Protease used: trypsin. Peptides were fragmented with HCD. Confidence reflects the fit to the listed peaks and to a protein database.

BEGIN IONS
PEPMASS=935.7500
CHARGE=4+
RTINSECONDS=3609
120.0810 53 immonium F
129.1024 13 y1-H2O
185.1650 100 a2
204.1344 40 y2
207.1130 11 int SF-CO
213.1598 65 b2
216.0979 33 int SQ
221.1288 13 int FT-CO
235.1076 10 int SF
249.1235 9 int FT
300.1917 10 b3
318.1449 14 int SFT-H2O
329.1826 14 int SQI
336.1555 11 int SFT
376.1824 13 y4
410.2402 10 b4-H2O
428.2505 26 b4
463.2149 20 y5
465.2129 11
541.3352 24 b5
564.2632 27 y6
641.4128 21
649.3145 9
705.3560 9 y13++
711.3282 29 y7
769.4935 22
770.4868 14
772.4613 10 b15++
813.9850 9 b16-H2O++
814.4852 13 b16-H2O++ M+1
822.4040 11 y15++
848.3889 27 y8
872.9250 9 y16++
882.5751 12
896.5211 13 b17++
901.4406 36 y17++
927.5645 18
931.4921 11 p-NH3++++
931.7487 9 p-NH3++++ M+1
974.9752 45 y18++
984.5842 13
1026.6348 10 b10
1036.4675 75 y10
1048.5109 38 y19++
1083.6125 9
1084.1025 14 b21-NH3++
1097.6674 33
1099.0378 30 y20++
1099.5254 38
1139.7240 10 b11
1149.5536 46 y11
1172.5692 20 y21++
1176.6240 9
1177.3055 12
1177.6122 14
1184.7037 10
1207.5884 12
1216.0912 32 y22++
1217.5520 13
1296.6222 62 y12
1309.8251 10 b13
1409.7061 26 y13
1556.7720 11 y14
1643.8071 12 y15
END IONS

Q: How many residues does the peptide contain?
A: Residues: 35.

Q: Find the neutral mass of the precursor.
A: The calculation (m/z − 1.00728) × 4 returns 3738.971 Da.

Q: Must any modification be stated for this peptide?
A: Negative.

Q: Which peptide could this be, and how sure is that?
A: IVSQIKTKGALGISFTFFGTSFLFITSHFTSGDGK, 0.99

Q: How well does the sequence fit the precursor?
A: The calculated value is m/z 935.7488, and the resulting error is +1.3 ppm.

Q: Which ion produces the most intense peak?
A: For m/z 185.1650, the assignment is a2: the first 2 residues (IV), charge 1+, minus CO.

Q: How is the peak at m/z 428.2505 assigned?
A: The peak at m/z 428.2505 is assigned to b4, which represents the first 4 residues (IVSQ), charge 1+.

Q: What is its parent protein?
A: Phosphatidylinositol polyphosphate 5-phosphatase type IV (INPP5E, Q9NRR6), residues 397 to 431.